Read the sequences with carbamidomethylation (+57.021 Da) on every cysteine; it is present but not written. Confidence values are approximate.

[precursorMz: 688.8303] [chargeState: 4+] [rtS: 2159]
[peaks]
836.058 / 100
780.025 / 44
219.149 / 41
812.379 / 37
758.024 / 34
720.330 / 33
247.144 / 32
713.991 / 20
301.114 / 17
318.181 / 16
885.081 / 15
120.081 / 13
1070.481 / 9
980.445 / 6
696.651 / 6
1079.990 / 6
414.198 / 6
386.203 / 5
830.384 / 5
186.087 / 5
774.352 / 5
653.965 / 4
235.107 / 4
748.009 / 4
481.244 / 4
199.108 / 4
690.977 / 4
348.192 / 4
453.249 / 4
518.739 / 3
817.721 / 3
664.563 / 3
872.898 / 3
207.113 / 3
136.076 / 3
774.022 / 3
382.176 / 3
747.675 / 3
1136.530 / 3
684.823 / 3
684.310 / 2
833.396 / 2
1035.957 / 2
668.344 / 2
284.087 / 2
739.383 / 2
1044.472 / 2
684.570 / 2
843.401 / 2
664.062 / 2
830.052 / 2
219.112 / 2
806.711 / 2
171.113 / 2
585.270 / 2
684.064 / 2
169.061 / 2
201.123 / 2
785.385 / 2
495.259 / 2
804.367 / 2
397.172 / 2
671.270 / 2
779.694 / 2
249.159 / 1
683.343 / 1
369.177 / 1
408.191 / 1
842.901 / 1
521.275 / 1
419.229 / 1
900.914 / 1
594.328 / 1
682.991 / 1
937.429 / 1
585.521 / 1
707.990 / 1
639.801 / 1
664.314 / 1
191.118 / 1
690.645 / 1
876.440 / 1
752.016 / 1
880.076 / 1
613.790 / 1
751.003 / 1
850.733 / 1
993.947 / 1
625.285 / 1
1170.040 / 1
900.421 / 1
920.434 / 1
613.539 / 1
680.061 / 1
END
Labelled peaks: y3 +CTK 408.191, y4 +L 521.275, y5 +F 668.344, y6 +A 739.383, y7 +H 876.440, y8^2+ +C 518.739, y10^2+ +LE 639.801, y13^2+ +NQS 804.367, y14^2+ +H 872.898, y16^2+ +SQ 980.445, y16^3+ 653.965, y17^2+ +Q 1044.472, y17^3+ 696.651, y18^2+ +A 1079.990, y18^3+ 720.330, y19^2+ +I 1136.530, y19^3+ 758.024, y20^3+ +Y 812.379, y21^3+ +A 836.058, y22^3+ +F 885.081, y22^4+ 664.062, b2 +VF 247.144, b3 +A 318.181, b4 +Y 481.244, b5 +I 594.328, y17-NH3^2+ 1035.957, a2 219.149, a4 453.249, prec-NH3^4+ 684.570, int(FA-CO) 191.118, int(SL) 201.123, int(AY-CO) 207.113, int(FA) 219.112, int(AY) 235.107, int(AYI) 348.192, int(FAY) 382.176, int(AYIA) 419.229, int(FAYI) 495.259, immonium F 120.081, immonium Y 136.076, y22^4+ isotope 664.314, y22^4+ 2nd isotope 664.563, prec-NH3^4+ isotope 684.823
Call: VFAYIAQSQHNQSLECHAFLCTK, 0.99
Modified residues: only the fixed ones
Backbone bonds with an ion: 16 of 22
Neutral mass: 2751.292 Da
Order not shown by the fragments: S8-Q9, N11-S13, L14-E15, C21-K23

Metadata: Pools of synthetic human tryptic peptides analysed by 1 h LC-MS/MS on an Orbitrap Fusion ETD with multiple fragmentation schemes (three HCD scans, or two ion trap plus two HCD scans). Conditions of this sample: run type: standard. Precursors were fragmented using HCD. Origin: chemical peptide synthesis.